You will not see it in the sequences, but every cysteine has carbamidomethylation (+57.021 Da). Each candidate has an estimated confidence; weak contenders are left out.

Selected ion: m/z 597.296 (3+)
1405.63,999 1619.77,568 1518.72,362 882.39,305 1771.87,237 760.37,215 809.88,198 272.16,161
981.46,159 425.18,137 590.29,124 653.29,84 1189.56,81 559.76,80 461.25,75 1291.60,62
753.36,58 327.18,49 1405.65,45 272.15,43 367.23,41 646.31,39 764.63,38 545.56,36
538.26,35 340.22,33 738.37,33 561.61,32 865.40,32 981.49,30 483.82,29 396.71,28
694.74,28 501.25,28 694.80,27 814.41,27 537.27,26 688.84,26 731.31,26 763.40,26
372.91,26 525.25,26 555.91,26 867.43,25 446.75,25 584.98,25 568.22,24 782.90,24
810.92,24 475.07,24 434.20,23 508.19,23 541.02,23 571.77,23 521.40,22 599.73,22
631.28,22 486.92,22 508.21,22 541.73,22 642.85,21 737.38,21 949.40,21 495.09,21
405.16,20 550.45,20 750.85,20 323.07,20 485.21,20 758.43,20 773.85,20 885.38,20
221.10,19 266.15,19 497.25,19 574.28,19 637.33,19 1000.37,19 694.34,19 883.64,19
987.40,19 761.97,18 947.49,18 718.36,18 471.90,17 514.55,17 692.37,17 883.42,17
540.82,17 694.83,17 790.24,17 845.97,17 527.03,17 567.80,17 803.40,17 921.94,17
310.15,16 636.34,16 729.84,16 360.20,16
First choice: GITIN[+0.9840]TAHVEYETANR (confidence 50%)
Peak annotations:
| m/z | ion |
|---|---|
| 360.20 | y3 |
| 461.25 | y4 |
| 590.29 | y5 |
| 753.36 | y6 |
| 882.39 | y7 |
| 981.46 | y8 |
| 559.76 | y9++ |
| 1189.56 | y10 |
| 1405.63 | y12 |
| 1518.72 | y13 |
| 1619.77 | y14 |
| 272.16 | b3 |
| 694.80 | y12-NH3++ |
| 750.85 | y13-H2O++ |
| 367.23 | b4-H2O |
| 310.15 | int(TAH) |
| 425.18 | int(N[+0.9840]TAH) |

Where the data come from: The biological source of the sample is Caulobacter vibrioides NA1000. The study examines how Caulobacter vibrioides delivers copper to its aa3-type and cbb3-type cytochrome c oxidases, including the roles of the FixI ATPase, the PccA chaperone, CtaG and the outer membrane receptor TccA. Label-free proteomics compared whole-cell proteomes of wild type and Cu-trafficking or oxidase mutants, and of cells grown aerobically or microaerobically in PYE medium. Sample conditions: strain: NA1000; material: whole cells. The proteins had been digested by trypsin. What were the spectra measured on? timsTOF Pro.